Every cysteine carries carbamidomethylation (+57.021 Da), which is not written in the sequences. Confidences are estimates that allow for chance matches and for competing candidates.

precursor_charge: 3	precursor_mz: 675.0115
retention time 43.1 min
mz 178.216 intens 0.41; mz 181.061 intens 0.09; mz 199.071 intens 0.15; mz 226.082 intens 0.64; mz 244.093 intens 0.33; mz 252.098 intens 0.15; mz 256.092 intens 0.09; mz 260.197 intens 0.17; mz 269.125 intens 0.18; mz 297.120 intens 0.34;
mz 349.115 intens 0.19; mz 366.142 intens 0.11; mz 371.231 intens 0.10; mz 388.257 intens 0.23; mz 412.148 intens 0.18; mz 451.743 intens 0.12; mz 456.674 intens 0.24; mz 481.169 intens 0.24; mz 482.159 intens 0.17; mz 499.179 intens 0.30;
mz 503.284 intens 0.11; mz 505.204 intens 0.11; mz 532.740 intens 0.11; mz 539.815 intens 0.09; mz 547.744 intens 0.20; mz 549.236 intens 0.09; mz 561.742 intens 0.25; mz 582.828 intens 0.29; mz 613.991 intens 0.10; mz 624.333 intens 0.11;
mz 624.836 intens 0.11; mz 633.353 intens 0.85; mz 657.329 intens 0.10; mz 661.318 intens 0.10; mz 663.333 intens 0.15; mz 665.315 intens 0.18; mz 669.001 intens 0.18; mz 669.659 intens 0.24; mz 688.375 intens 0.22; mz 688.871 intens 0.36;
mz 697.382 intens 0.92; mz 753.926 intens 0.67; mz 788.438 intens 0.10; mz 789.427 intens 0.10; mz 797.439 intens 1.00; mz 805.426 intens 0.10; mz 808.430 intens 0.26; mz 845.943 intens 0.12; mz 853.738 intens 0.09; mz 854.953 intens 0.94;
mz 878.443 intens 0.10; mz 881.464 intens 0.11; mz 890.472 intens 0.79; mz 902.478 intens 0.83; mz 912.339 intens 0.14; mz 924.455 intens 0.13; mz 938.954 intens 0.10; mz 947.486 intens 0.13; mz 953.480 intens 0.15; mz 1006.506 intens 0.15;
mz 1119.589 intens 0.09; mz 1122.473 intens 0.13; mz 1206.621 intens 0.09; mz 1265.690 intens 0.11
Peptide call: ENADSLQTSLRPHADQLK - 99%
Molecular formula: C84H139N27O31
Cleavages seen: 13 of 17
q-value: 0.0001
Observed mass: 2022.013 Da
Assignments: 260.197 (y2); 388.257 (y3); 503.284 (y4); 808.430 (y7); 582.828 (y10 2+); 1265.690 (y11); 633.353 (y11 2+); 697.382 (y12 2+); 753.926 (y13 2+); 797.439 (y14 2+); 854.953 (y15 2+); 890.472 (y16 2+); 947.486 (y17 2+); 244.093 (b2); 938.954 (b17 2+); 371.231 (y3-NH3); 624.836 (y11-NH3 2+); 688.375 (y12-H2O 2+); 688.871 (y12-NH3 2+); 788.438 (y14-H2O 2+); 845.943 (y15-H2O 2+); 881.464 (y16-H2O 2+); 226.082 (b2-H2O); 297.120 (b3-H2O); 412.148 (b4-H2O); 499.179 (b5-H2O); 669.001 (parent-H2O 3+)

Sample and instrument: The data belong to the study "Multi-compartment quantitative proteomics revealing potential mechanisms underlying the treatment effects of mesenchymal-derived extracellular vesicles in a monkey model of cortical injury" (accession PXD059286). The material is from Macaca mulatta. Recorded for this sample: material: depleted plasma; health: cortical injury of primary motor cortex; time: 14 days after injury (before second infusion). Digestion enzyme: trypsin. Instrument: Orbitrap Fusion Lumos, HCD.